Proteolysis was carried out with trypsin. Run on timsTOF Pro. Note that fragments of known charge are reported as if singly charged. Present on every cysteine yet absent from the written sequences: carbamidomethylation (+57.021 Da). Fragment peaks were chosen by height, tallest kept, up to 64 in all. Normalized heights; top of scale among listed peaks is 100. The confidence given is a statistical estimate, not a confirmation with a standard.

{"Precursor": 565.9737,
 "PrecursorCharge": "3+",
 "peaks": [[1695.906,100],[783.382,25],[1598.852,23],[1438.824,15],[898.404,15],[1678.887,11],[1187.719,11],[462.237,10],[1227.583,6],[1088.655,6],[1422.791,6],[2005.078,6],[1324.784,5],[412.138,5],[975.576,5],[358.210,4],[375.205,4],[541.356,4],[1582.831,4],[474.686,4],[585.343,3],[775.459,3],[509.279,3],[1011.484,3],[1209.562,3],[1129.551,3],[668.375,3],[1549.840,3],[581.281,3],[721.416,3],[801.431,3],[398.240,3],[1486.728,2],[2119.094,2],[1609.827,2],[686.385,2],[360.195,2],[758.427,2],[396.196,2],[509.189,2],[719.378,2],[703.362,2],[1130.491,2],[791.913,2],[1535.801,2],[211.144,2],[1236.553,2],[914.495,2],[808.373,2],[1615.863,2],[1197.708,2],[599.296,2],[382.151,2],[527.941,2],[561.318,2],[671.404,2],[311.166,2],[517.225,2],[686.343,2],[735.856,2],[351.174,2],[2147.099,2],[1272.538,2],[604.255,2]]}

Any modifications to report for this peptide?
The answer is no.

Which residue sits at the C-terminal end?
Arginine [R].

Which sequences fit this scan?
{"PCNHVLSLSFPIRR": "99%"}

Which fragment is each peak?
541.356,y4
775.459,y6
975.576,y8
1088.655,y9
1187.719,y10
1324.784,y11
1438.824,y12
1598.852,y13
509.189,b4
808.373,b7
671.404,y5-NH3
758.427,y6-NH3
1695.906,p
351.174,int NHV
358.210,int FPI
412.138,int CNH